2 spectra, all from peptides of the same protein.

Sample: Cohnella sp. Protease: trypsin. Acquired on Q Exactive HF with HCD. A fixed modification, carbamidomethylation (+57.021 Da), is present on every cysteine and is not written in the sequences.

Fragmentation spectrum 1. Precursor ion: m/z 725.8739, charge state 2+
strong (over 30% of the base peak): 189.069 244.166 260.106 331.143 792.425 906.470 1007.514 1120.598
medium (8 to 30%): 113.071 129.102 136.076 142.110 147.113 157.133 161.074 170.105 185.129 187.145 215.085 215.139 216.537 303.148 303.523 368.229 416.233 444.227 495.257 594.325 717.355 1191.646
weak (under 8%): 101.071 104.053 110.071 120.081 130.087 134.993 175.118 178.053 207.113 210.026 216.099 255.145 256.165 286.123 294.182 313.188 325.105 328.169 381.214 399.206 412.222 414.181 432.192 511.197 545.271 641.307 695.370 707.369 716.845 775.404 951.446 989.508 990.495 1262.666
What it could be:
1. GMAAITNPTVNSFK | near certain, 99%
Matched peaks: 147.113 y1 | 294.182 y2 | 381.214 y3 | 495.257 y4 | 594.325 y5 | 695.370 y6 | 792.425 y7 | 906.470 y8 | 1007.514 y9 | 1120.598 y10 | 1191.646 y11 | 1262.666 y12 | 189.069 b2 | 260.106 b3 | 331.143 b4 | 444.227 b5 | 545.271 b6 | 129.102 y1-H2O | 130.087 y1-NH3 | 775.404 y7-NH3 | 989.508 y9-H2O | 990.495 y9-NH3 | 641.307 b7-H2O | 161.074 a2 | 303.148 a4 | 416.233 a5 | 717.355 prec-NH3(2+) | 157.133 internal AI-CO | 185.129 internal AI | 187.145 internal IT-CO | 215.139 internal IT | 216.099 internal TN | 256.165 internal AAI | 412.222 internal NPTV | 104.053 immonium M | 120.081 immonium F

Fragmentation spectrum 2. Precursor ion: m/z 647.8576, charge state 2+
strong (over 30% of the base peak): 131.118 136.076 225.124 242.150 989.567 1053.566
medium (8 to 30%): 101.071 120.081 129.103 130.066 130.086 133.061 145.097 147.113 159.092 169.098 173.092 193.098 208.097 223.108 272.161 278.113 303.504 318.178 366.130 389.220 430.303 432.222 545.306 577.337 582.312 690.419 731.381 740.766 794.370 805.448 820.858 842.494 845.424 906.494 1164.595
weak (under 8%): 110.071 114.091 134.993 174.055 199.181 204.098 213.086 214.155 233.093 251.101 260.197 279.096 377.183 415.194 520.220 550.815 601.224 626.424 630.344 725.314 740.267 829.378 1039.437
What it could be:
1. LQFTDLM(ox)GIIK | near certain, 99%
Matched peaks: 147.113 y1 | 260.197 y2 | 430.303 y4 | 577.337 y5 | 690.419 y6 | 805.448 y7 | 906.494 y8 | 1053.566 y9 | 242.150 b2 | 389.220 b3 | 129.103 y1-H2O | 130.086 y1-NH3 | 626.424 y6-CH4SO | 842.494 y8-CH4SO | 989.567 y9-CH4SO | 1164.595 y10-NH3 | 582.312 y10-H2O(2+) | 225.124 b2-NH3 | 214.155 a2 | 377.183 internal QFT | 101.071 immonium Q | 120.081 immonium F

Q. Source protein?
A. Glutamine synthetase (glnA, A0ABT6TFL8, Cohnella hashimotonis).

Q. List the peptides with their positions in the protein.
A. LQFTDLMGIIK (22-32), GMAAITNPTVNSFK (282-295).

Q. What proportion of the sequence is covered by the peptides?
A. They cover 25 of 442 residues (6%).